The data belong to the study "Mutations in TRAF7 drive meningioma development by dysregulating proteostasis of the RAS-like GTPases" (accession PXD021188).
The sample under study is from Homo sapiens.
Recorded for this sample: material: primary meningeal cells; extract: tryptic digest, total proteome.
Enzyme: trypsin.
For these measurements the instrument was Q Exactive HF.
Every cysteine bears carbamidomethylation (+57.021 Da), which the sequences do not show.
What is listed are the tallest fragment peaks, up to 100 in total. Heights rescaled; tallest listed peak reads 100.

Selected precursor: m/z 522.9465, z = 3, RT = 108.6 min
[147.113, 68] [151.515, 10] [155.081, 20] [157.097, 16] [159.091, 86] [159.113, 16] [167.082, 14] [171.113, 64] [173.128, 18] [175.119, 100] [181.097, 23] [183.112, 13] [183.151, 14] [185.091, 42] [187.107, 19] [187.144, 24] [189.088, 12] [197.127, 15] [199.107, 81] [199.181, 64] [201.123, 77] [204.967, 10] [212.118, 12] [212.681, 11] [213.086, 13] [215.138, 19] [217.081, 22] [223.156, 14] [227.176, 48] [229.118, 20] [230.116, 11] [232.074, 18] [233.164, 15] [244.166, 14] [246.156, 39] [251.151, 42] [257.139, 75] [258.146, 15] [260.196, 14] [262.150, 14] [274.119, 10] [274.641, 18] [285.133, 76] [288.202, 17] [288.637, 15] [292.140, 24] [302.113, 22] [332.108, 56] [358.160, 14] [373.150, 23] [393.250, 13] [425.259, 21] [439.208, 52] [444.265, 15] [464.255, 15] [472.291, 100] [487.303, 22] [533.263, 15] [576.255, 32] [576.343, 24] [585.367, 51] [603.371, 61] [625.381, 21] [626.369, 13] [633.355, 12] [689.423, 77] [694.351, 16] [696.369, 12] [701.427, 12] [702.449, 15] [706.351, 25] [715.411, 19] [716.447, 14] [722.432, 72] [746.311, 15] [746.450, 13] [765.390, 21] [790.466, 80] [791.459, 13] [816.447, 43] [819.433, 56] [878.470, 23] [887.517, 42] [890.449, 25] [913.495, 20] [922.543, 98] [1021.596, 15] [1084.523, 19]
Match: HFPGHLLAWDFVK
Probability: 0.99
Close rivals: -
Modifications: none; Chemical formula: C78H107N19O16; Share of listed intensity explained: 17%; Organism: Homo sapiens; Measured neutral mass: 1565.818 Da
Ion assignments:
147.113  y_1
393.250  y_3
197.127  y_3^2
694.351  y_5
765.390  y_6
878.470  y_7
285.133  b_2
439.208  b_4
288.637  b_5^2
257.139  a_2
159.091  immonium W